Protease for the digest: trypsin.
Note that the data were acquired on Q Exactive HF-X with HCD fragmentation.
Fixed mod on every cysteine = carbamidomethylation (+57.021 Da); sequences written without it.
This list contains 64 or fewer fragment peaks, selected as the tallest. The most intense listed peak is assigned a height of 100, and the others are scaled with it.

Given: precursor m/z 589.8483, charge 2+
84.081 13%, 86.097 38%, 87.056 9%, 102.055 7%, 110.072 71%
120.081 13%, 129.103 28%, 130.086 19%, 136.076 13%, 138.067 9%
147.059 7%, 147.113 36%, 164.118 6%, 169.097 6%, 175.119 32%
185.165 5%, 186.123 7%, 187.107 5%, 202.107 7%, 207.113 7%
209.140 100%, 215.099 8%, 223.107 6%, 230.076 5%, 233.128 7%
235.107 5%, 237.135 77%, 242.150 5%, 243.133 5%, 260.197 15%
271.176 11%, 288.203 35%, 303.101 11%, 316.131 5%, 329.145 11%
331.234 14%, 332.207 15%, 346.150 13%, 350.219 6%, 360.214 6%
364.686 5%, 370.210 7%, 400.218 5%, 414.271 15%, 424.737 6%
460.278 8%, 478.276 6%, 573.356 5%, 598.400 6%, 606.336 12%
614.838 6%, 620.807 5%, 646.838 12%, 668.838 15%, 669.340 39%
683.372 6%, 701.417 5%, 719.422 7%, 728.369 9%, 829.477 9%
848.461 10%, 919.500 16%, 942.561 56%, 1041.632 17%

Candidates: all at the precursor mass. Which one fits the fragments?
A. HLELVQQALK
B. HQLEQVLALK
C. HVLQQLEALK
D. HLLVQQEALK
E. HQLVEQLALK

C = HVLQQLEALK. b and y ion matches: 7 for A, 7 for B, 18 for C, 10 for D and 9 for E.

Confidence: very strong
Fragment assignments:
84.081  imm(K-NH3)
86.097  imm(L/I)
102.055  imm(E)
110.072  imm(H)
129.103  y1-H2O
130.086  y1-NH3
147.113  y1
209.140  a2
237.135  b2
242.150  int(LQ)
243.133  int(LE)
260.197  y2
331.234  y3
332.207  b3-H2O
350.219  b3
360.214  b6 2+
370.210  int(LQQ)
424.737  b7 2+
460.278  y4
478.276  b4
573.356  y5
606.336  b5
701.417  y6
719.422  b6
829.477  y7
848.461  b7
919.500  b8
942.561  y8
1041.632  y9